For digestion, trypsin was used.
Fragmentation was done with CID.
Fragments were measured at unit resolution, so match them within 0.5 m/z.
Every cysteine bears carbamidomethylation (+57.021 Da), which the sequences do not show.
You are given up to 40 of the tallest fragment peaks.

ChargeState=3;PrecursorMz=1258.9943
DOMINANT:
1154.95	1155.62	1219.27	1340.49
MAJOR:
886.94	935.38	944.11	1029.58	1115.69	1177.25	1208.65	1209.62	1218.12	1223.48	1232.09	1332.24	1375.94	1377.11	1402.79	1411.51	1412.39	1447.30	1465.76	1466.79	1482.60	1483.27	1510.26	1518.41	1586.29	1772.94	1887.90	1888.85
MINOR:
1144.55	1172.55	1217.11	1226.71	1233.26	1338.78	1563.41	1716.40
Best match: ASANPLDAAAAAAELKPLLVN(deam)PEGSGSGGDEPVVFGLLR
Estimated probability: 45%
Runners-up: ASANPLDAAAAAAELKPLLVNPEGSGSGGDEPVVFGLLR selected as M+1, 20%
Labelled peaks, assuming the first: 1029.58 is y9, 1144.55 is y10, 1155.62 is y23++, 1340.49 is y26++, 1402.79 is y14, 1411.51 is y28++, 1447.30 is y29++, 1465.76 is b16, 1466.79 is b16 iso1, 1482.60 is y30++, 1518.41 is y31++, 1586.29 is b34++, 1716.40 is y35++, 1772.94 is y18, 1887.90 is y19, 1888.85 is y19 iso1